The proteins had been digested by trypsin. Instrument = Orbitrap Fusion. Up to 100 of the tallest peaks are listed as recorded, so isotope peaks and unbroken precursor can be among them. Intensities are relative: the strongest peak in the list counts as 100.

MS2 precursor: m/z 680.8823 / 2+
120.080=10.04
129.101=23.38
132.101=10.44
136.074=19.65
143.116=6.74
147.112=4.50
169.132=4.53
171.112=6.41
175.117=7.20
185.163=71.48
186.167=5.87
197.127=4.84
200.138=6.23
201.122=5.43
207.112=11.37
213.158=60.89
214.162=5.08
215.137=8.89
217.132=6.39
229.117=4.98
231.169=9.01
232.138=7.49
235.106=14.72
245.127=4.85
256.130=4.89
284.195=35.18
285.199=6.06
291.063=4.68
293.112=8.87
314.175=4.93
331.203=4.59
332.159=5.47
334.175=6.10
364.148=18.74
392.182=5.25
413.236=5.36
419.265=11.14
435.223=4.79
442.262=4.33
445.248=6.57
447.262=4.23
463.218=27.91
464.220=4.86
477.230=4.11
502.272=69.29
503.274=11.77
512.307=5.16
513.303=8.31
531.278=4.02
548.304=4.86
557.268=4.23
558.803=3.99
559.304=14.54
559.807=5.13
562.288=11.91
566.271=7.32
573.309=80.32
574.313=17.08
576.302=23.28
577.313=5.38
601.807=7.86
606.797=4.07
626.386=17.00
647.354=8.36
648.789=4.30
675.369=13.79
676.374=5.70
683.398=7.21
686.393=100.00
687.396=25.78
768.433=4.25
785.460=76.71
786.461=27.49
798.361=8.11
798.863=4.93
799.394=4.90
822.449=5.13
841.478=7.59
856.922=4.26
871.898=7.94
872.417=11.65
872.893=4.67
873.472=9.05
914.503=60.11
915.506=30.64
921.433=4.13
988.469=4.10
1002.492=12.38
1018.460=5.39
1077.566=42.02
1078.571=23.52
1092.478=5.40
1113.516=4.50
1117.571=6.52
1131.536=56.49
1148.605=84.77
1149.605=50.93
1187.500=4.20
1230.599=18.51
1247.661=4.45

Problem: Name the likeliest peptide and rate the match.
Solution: IVAYEVIAGNVGR - 99%

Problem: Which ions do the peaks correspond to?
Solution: 136.074 = imm Y; 143.116 = internal-VA-28; 171.112 = internal-VA; 175.117 = y1; 185.163 = a2; 186.167 = a2 M+1; 201.122 = internal-EV-28; 207.112 = internal-AY-28; 213.158 = b2; 214.162 = b2 M+1; 229.117 = internal-EV; 232.138 = y2; 235.106 = internal-AY; 284.195 = b3; 285.199 = b3 M+1; 293.112 = internal-YE; 331.203 = y3; 334.175 = internal-VAY; 364.148 = internal-AYE; 392.182 = internal-YEV; 413.236 = internal-EVIA; 419.265 = a4; 445.248 = y4; 447.262 = b4; 463.218 = internal-VAYE; 464.220 = internal-VAYE M+1; 502.272 = y5; 503.274 = y5 M+1; 548.304 = a5; 573.309 = y6; 574.313 = y6 M+1; 576.302 = b5; 675.369 = b6; 676.374 = b6 M+1; 686.393 = y7; 687.396 = y7 M+1; 768.433 = y8-17; 785.460 = y8; 786.461 = y8 M+1; 841.478 = b8-18; 914.503 = y9; 915.506 = y9 M+1; 1077.566 = y10; 1078.571 = y10 M+1; 1148.605 = y11; 1149.605 = y11 M+1; 1247.661 = y12

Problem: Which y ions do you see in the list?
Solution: y1, y2, y3, y4, y5, y6, y7, y8, y9, y10, y11 and y12.

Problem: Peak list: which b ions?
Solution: b2, b3, b4, b5 and b6.

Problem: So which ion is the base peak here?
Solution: What appears at m/z 686.393 is y7, namely the last 7 residues (IAGNVGR), charge 1+.